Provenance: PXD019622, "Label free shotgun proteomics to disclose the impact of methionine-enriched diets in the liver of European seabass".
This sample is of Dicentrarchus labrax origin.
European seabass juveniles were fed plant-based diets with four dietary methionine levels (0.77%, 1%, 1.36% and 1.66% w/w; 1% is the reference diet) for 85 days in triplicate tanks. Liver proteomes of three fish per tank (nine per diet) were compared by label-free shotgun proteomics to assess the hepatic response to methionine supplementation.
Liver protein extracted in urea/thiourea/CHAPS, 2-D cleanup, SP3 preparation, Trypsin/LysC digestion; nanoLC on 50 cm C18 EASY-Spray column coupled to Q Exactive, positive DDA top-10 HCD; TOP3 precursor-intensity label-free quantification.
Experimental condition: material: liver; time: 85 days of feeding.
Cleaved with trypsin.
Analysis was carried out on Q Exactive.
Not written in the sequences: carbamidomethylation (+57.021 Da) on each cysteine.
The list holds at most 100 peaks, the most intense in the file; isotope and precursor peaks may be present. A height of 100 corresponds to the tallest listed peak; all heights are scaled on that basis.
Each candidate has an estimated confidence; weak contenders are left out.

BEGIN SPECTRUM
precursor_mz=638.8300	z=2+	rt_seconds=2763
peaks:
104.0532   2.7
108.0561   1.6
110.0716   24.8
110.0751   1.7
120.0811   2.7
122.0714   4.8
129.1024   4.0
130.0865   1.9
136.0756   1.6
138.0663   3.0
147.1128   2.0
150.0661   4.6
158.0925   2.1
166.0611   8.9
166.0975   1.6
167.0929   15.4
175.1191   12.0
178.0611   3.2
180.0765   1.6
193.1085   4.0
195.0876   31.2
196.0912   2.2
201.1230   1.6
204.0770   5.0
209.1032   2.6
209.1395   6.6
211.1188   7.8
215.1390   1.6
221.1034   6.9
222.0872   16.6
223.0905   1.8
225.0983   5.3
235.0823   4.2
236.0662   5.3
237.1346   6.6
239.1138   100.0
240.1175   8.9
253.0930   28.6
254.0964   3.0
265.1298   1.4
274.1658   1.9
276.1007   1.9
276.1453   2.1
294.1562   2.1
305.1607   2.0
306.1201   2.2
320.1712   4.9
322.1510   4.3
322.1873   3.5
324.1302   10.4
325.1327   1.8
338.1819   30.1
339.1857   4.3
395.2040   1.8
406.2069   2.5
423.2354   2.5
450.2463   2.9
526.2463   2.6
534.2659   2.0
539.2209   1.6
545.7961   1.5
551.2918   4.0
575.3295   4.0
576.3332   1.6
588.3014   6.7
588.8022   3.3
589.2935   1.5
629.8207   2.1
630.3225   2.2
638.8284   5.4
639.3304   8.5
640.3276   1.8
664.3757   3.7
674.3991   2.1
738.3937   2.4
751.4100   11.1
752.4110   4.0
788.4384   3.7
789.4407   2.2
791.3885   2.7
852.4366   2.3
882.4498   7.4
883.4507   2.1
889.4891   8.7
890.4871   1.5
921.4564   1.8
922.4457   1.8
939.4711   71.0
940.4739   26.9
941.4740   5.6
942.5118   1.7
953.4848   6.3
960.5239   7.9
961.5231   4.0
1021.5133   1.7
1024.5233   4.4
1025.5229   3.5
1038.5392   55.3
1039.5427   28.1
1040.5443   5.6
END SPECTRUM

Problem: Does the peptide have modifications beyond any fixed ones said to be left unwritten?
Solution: No, none.

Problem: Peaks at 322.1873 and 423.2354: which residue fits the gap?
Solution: Spacing 101.0481 -> threonine (T), residue mass 101.0477.

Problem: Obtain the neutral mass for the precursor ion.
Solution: A neutral mass of 1275.645 Da follows from (m/z − 1.00728) × 2.

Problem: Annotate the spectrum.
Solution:
104.0532 Imm-M
110.0716 Imm-H
120.0811 Imm-F
158.0925 y1-NH3
175.1191 y1
201.1230 int SI
209.1395 int HV-CO
211.1188 a2
221.1034 b2-H2O
237.1346 int HV
239.1138 b2
240.1175 b2 M+1
276.1007 int GMS
294.1562 int HVG
305.1607 y2-NH3
320.1712 b3-H2O
322.1873 y2
338.1819 b3
339.1857 b3 M+1
395.2040 b4
406.2069 y3-NH3
423.2354 y3
526.2463 b5
534.2659 y4-NH3
551.2918 y4
588.3014 y10++
588.8022 y10++ M+1
629.8207 prec-H2O++
630.3225 prec-H2O++ M+1
638.8284 prec++
664.3757 y5
751.4100 y6
752.4110 y6 M+1
882.4498 y7
883.4507 y7 M+1
921.4564 y8-H2O
922.4457 y8-NH3
939.4711 y8
940.4739 y8 M+1
941.4740 y8 M+2
1021.5133 y9-NH3
1038.5392 y9
1039.5427 y9 M+1
1040.5443 y9 M+2

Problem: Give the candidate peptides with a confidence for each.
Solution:
- THVGMSIQTFR: 0.99
Probable co-eluting peptide: DHATNVGIM(ox)FR (2+), giving b2 253.0930, b3 324.1302, b5 539.2209, y5 639.3304, y6 738.3937, y7 852.4366, y8 953.4848, y9 1024.5233